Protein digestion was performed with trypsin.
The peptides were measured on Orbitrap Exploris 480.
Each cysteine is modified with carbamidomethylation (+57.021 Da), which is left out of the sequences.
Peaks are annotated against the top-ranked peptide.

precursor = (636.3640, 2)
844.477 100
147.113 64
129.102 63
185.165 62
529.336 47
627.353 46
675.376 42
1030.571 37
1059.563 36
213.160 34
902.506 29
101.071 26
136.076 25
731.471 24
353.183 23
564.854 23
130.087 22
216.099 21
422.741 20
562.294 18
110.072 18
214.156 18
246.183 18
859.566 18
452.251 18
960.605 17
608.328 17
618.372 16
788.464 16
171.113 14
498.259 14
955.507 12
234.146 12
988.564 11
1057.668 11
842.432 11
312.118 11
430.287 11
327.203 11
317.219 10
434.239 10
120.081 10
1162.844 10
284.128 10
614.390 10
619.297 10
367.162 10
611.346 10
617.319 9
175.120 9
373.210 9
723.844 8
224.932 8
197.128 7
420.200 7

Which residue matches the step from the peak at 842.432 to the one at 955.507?
Taking the difference yields 113.075, in agreement with leucine or isoleucine (L/I), residue mass 113.084.

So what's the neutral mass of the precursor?
Neutral mass = 2 × (m/z − 1.00728) = 1270.713 Da.

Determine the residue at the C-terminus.
It is lysine (K).

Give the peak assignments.
mz,ion
147.113,y1
246.183,y2
317.219,y3
618.372,y6
731.471,y7
859.566,y8
430.287,y8++
960.605,y9
1057.668,y10
529.336,y10++
564.854,y11++
312.118,b3
842.432,b8
955.507,b9
129.102,y1-H2O
130.087,y1-NH3
284.128,a3
627.353,p-H2O++
327.203,int. PTK
373.210,int. STLA

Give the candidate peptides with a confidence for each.
[Formyl]-DAPTKISTLAVK [very likely]